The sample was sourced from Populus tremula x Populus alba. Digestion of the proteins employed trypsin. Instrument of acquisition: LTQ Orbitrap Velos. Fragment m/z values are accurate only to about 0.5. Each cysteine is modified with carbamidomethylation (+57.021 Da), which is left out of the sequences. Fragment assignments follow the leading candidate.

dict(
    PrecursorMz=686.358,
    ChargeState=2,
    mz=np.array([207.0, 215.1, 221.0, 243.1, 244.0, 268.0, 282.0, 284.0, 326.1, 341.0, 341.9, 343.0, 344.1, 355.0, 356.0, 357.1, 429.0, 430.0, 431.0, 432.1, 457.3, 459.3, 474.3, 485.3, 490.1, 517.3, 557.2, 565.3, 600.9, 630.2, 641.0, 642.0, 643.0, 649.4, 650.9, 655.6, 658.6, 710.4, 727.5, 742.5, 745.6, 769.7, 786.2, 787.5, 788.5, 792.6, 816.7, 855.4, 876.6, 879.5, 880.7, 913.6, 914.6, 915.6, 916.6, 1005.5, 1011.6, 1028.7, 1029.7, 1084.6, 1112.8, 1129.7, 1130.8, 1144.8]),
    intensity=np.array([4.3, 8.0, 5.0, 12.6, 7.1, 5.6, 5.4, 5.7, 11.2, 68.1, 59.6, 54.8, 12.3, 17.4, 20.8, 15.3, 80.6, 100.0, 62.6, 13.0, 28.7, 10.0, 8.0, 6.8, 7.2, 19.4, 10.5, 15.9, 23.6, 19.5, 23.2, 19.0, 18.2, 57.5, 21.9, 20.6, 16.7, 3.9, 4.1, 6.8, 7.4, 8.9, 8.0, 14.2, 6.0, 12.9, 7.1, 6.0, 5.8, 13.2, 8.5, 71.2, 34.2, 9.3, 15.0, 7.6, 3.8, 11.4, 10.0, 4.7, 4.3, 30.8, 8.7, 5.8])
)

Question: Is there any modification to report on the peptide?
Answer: No modifications to list.

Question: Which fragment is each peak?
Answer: 517.3 [y4+], 745.6 [y6+ +DL], 816.7 [y7+ +A], 913.6 [y8+ +P], 457.3 [y8++], 1028.7 [y9+ +D], 1129.7 [y10+ +T], 565.3 [y10++], 243.1 [b2+ +IE], 459.3 [b4+ +TD], 742.5 [b7+ +PAD], 855.4 [b8+ +L], 1084.6 [b10+ +TQ], 727.5 [y6-H2O+], 1011.6 [y9-NH3+], 326.1 [b3-H2O+], 215.1 [a2+], 630.2 [y5+ or y11++], 914.6 [y8+ iso1], 1130.8 [y10+ iso1]

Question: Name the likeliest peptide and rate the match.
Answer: {"IETDPADLTQLR": 0.99}

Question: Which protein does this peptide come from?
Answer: AP-2 complex subunit alpha (POPTR_004G189700, A0A2K2AWX0, Populus trichocarpa), residues 946 to 957; it is shared, with other genes numbering 3.